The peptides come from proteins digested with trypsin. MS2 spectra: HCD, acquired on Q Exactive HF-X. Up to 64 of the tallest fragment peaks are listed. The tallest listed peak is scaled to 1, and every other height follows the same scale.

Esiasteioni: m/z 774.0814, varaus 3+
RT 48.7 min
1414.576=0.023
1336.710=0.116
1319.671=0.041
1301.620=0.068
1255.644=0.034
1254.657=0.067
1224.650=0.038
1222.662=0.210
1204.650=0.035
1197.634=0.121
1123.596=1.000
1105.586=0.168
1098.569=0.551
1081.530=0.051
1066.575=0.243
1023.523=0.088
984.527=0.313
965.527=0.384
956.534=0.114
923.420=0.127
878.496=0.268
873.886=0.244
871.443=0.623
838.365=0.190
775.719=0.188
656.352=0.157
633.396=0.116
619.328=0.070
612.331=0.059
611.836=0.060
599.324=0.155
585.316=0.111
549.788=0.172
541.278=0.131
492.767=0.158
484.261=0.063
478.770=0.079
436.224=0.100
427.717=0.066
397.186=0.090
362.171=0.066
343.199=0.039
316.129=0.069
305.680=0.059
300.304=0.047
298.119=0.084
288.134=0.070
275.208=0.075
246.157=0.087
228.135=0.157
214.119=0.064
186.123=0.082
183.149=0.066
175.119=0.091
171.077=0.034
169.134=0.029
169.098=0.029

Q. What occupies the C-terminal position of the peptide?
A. Lysine (K).

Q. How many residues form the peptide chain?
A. A total of 22 residues.

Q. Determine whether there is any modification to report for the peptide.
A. None to report.

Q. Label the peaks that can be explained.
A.
ion	m/z
y12	1123.596
b7	871.443
b9	1098.569
y10	965.527
b8	984.527
y9	878.496
y11	1066.575
y13	1222.662
b9²⁺	549.788
y12-H2O	1105.586
b8²⁺	492.767
int NL	228.135
b5	656.352
b10²⁺	599.324
b9-NH3²⁺	541.278
b10	1197.634
y14	1336.710
y6	633.396
a8	956.534
b4	585.316
b7²⁺	436.224
b20²⁺	1023.523
int NV-CO	186.123
y2	275.208
b11	1254.657
b7-NH3²⁺	427.717
int NV	214.119
y13²⁺	611.836
y14-NH3	1319.671
y13-H2O	1204.650

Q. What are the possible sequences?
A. WRELATNLNVGTSSSAASSLKK [near certain]